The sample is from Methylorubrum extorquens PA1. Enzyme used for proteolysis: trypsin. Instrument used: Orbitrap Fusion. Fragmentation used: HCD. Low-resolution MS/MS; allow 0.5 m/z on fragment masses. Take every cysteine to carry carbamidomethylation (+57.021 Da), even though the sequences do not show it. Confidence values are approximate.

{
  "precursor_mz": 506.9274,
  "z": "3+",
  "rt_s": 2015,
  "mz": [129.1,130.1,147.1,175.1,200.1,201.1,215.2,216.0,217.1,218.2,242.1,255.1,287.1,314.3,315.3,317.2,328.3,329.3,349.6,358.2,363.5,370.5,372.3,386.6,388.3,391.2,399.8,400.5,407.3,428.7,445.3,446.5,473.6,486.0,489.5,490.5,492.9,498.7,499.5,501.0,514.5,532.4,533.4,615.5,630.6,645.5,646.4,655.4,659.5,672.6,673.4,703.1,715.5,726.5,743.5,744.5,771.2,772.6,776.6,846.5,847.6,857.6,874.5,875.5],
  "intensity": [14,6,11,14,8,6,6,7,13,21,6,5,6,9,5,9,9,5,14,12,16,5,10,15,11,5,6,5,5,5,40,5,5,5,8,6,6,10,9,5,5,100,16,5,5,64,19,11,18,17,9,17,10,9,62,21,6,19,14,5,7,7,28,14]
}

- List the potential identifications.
  NSDRAAGAMLSGAVAK
Confidence: 99%
Could also be: none found

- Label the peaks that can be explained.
  y1 147.1; y2 218.2; b3 or y3 317.2; b8-H2O++ 363.5; b8++ 372.3; y4 388.3; y5 445.3; y5 isotope 446.5; y6 532.4; y6 isotope 533.4; b6 615.5; y7 645.5; y7 isotope 646.4; b7-NH3 655.4; y14++ 659.5; b7 672.6; b7 isotope 673.4; y15++ 703.1; b8 743.5; b8 isotope 744.5; y8 776.6; y9 847.6; b9 874.5; b9 isotope 875.5

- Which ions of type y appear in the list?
  y1, y2, y4, y5, y6, y7, y8, y9, y14 and y15.

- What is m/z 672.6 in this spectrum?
  m/z 672.6 is b7: the first 7 residues (NSDRAAG), charge 1+.